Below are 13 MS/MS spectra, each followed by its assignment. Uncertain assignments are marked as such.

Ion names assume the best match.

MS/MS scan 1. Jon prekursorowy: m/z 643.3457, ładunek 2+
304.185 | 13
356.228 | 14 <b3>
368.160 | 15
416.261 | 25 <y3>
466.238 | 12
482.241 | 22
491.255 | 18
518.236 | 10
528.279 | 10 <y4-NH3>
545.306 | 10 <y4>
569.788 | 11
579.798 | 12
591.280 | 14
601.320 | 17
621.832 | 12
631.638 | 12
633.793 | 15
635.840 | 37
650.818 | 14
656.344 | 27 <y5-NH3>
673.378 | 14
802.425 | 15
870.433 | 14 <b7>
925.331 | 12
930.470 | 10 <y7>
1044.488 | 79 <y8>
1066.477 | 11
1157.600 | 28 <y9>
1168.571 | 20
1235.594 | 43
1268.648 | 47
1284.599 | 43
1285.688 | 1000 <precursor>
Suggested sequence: KLNEQQELQR
Reliability: 90%
Explained intensity: 74%
Precursor neutral mass: 1284.677 Da

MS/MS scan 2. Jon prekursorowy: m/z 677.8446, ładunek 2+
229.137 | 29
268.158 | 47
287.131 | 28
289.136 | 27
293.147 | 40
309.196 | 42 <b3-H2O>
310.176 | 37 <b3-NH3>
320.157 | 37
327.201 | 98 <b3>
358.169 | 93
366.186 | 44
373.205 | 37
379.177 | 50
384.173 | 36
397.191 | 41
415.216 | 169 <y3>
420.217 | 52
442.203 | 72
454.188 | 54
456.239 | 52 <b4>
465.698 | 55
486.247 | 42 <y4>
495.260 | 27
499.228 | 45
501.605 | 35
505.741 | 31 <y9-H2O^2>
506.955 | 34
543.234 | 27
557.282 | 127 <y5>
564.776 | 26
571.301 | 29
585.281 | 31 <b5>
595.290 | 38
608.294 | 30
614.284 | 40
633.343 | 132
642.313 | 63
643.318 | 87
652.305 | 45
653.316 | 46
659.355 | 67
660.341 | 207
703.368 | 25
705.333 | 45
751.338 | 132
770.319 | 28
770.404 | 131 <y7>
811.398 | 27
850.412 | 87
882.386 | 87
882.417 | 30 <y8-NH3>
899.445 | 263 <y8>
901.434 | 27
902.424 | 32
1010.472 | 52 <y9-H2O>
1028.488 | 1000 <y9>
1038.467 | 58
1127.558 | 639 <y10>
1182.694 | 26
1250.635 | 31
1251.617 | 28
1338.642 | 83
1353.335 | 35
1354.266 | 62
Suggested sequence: NLVEEVNAAHMK
Reliability: 99%
Explained intensity: 52%
Precursor neutral mass: 1353.675 Da

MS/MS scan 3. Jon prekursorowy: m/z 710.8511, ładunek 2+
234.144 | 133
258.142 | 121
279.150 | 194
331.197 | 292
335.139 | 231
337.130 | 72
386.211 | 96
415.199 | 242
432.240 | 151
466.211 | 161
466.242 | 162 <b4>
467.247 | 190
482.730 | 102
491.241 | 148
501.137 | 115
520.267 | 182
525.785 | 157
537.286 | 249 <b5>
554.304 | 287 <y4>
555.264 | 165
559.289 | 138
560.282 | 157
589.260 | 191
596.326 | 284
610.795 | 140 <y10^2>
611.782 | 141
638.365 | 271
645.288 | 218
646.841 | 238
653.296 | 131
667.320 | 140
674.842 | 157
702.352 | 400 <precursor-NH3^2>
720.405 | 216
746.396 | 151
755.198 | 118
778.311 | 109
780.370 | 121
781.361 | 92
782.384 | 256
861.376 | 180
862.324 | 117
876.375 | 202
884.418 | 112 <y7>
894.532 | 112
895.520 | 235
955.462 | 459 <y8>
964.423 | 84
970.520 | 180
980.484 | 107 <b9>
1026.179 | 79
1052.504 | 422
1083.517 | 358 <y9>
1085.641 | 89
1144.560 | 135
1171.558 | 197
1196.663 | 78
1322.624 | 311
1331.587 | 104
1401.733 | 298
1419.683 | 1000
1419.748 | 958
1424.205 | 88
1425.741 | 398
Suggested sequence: VTHQAESNLYMK
Reliability: 90%
Explained intensity: 17%
Precursor neutral mass: 1419.688 Da

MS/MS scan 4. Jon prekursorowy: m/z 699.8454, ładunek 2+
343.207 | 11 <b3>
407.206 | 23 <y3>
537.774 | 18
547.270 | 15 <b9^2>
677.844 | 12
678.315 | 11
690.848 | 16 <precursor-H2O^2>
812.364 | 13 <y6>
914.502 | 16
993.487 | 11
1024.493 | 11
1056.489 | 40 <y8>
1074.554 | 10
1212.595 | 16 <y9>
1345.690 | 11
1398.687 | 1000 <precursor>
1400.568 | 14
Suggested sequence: SVRPFEFETMR
Reliability: 90%
Explained intensity: 91%
Precursor neutral mass: 1397.676 Da

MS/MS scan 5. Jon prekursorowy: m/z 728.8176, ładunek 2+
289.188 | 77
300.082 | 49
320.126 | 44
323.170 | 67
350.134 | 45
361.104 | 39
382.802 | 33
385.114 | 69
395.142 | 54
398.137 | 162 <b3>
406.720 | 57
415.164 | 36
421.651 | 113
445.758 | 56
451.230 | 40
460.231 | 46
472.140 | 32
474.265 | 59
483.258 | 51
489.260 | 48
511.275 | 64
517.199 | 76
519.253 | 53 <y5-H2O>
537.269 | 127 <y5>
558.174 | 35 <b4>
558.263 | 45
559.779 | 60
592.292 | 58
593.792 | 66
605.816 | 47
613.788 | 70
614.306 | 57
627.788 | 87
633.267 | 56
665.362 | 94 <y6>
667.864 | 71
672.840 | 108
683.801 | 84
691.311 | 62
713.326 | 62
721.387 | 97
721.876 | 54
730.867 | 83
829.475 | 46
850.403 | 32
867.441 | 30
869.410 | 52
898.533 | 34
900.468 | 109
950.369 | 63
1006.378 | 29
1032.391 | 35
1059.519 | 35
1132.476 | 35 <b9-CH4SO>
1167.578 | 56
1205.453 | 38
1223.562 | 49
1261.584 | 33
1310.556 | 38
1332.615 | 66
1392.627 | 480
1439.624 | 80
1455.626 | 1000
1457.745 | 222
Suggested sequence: M(ox)SYC(cam)YAKFEGGK
Reliability: 90%
Explained intensity: 9%
Precursor neutral mass: 1455.621 Da

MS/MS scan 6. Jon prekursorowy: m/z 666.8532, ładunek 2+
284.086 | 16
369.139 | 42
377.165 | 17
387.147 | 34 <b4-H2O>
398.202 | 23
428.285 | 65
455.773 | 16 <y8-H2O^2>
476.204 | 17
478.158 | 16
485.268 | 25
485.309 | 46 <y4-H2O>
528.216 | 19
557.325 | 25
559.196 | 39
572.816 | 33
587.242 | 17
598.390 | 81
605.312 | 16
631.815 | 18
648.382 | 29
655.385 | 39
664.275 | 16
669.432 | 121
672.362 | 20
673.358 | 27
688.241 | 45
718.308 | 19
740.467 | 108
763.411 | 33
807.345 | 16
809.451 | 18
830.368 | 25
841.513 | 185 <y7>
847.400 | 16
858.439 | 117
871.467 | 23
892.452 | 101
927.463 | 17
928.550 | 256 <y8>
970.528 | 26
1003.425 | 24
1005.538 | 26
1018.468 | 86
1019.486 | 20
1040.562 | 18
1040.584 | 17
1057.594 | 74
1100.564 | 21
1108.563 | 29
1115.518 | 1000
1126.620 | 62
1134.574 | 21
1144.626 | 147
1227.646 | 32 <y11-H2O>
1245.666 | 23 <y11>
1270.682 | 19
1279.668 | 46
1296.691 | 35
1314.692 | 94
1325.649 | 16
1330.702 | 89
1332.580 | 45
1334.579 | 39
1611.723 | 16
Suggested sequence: SETSSLPQKDLK
Reliability: 75%
Lower-ranked matches: STESSLPQKDLK (15%)
Precursor neutral mass: 1331.692 Da

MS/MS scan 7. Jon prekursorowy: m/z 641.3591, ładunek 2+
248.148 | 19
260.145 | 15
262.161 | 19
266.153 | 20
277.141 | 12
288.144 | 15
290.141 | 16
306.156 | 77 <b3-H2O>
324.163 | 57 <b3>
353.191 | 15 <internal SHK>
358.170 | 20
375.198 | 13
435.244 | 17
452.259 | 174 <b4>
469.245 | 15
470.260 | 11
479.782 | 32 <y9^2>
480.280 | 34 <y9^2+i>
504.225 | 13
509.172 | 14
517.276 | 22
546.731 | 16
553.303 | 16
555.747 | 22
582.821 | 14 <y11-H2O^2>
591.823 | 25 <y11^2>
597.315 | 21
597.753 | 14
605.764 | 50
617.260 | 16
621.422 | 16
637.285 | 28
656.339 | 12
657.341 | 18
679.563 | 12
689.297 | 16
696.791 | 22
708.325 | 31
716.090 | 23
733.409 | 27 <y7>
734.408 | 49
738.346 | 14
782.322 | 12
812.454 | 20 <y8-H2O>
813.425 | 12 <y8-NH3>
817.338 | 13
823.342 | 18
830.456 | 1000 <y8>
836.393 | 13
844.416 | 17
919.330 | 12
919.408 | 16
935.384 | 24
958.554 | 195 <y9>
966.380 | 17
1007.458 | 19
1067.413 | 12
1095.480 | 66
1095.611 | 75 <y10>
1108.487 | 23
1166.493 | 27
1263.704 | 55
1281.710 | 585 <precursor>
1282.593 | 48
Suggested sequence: VSHKPSGLVMAR
Reliability: 90%
Explained intensity: 70%
Precursor neutral mass: 1280.704 Da

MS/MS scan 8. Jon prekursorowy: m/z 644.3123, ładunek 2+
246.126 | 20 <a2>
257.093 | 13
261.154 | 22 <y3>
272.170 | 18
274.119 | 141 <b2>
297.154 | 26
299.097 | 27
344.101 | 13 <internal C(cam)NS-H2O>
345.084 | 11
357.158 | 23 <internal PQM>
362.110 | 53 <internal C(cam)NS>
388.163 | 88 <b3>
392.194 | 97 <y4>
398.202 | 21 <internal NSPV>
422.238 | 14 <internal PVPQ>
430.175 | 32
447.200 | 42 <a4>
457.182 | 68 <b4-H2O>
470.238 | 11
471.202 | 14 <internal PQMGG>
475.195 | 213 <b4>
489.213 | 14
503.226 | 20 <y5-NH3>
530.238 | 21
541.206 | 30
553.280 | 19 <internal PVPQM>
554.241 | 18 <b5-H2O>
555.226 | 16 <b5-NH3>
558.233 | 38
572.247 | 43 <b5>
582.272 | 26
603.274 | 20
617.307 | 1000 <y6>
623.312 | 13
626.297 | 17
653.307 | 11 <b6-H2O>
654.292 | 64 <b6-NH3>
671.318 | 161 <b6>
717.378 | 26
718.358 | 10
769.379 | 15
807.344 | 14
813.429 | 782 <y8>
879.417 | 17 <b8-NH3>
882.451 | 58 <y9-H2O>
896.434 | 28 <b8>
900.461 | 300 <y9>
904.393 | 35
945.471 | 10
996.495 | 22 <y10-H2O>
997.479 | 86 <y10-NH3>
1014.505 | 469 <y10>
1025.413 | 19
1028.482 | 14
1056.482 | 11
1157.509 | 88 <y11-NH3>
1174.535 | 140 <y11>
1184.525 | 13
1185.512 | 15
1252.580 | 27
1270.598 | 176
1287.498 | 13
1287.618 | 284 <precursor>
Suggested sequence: LC(cam)NSPVPQMGGK
Reliability: 99%
Explained intensity: 86%
Precursor neutral mass: 1286.610 Da

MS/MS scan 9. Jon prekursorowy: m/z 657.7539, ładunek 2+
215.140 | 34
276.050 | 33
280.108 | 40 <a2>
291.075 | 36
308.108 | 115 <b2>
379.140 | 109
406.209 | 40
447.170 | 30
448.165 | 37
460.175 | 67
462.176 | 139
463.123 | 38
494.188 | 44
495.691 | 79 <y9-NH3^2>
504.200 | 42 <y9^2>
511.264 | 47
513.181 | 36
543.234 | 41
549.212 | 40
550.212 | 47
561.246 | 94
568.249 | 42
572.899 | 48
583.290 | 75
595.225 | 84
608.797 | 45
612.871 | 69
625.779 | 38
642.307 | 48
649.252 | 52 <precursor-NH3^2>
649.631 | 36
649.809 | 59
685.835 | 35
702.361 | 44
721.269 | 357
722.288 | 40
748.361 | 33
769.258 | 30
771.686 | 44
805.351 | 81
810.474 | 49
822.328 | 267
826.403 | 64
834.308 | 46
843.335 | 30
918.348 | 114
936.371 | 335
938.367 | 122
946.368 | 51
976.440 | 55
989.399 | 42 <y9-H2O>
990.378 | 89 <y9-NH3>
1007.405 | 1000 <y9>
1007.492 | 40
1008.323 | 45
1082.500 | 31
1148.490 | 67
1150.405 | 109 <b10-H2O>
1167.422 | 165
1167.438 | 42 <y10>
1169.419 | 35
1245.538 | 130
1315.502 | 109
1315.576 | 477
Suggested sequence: FC(cam)SHSSEDMSK
Reliability: 55%
Precursor neutral mass: 1313.493 Da

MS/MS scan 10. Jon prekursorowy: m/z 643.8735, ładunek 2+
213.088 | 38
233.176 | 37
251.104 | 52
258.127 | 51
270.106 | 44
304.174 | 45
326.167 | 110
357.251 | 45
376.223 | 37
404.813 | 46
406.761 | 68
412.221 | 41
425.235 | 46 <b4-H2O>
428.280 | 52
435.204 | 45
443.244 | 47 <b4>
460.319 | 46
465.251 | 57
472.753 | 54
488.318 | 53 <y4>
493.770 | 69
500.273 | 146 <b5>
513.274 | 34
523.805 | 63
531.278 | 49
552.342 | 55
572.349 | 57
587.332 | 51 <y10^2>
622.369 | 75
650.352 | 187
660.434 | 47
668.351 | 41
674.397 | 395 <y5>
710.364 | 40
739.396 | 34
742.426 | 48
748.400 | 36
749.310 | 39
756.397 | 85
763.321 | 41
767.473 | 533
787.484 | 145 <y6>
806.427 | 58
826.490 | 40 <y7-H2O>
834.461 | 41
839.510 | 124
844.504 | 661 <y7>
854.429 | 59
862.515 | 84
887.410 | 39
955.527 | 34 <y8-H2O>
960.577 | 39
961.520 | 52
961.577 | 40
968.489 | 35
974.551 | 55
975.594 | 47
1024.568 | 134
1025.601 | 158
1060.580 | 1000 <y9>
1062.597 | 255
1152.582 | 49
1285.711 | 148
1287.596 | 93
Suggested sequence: IISEGIWSLIR
Reliability: 90%
Explained intensity: 40%
Precursor neutral mass: 1285.732 Da

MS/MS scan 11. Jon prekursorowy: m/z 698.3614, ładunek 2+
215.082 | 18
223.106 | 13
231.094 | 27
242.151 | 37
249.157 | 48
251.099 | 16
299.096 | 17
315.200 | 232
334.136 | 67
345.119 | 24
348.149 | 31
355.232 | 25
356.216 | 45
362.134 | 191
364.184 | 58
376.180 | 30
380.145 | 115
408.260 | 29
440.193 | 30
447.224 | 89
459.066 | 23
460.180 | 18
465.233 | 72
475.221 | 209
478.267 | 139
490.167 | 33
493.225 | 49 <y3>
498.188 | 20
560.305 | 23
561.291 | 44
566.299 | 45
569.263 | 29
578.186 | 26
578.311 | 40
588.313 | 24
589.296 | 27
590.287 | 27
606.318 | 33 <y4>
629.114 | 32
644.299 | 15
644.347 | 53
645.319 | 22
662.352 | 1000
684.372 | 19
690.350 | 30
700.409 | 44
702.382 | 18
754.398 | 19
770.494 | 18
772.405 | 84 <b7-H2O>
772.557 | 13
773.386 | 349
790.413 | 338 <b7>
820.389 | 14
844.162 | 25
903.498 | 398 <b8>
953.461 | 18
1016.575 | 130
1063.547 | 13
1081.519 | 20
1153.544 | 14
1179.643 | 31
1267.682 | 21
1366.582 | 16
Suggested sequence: MVAEVFILWC(cam)K
Reliability: 60%
Precursor neutral mass: 1394.708 Da

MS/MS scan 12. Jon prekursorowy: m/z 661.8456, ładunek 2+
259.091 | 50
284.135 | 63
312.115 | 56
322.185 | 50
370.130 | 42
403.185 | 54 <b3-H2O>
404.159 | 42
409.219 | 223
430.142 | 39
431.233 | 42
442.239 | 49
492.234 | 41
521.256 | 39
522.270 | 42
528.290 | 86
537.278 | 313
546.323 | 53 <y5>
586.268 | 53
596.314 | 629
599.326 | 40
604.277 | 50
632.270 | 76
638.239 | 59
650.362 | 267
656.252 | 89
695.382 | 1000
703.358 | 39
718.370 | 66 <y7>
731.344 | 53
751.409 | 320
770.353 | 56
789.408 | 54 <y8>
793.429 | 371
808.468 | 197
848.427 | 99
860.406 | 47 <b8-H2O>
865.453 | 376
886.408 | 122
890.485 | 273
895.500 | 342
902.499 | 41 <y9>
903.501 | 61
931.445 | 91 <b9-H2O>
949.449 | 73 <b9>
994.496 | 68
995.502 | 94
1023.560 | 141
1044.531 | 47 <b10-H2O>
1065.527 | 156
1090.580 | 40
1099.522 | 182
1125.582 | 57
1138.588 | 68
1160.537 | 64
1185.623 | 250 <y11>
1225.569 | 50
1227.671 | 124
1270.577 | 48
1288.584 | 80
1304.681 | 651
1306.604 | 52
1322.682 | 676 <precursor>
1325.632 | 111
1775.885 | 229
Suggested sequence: HPWIAGDTALNK
Reliability: 90%
Explained intensity: 15%
Precursor neutral mass: 1321.677 Da

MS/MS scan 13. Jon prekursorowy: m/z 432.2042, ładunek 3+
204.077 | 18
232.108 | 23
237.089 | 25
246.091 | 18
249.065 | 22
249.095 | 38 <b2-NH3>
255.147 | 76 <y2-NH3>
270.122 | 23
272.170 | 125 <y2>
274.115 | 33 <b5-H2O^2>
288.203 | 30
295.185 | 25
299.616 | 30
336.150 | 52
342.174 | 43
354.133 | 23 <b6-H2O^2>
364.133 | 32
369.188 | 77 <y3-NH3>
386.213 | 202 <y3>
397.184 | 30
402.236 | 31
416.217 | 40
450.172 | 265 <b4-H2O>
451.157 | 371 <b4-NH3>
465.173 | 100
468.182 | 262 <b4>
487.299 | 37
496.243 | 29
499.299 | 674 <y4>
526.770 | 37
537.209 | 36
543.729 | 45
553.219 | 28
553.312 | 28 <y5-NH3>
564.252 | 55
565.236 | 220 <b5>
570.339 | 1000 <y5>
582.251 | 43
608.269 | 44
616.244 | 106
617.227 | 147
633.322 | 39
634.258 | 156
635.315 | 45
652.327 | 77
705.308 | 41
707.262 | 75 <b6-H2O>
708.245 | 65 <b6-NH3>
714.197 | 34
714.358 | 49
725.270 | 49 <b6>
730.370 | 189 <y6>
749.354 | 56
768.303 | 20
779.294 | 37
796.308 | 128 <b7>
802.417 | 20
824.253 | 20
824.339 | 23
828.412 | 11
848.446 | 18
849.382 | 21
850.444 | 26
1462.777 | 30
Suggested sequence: QHSDPC(cam)ALNPR
Reliability: 99%
Explained intensity: 68%
Precursor neutral mass: 1293.591 Da

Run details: The origin of the sample is Homo sapiens. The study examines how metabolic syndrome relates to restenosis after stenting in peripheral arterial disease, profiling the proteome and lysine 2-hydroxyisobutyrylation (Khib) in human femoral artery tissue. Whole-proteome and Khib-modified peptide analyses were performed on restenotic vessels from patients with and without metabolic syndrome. Peptides were produced with trypsin as the protease. What were the spectra measured on? timsTOF Pro. Processing: isotope clusters collapsed and converted to charge 1; other peaks left as measured.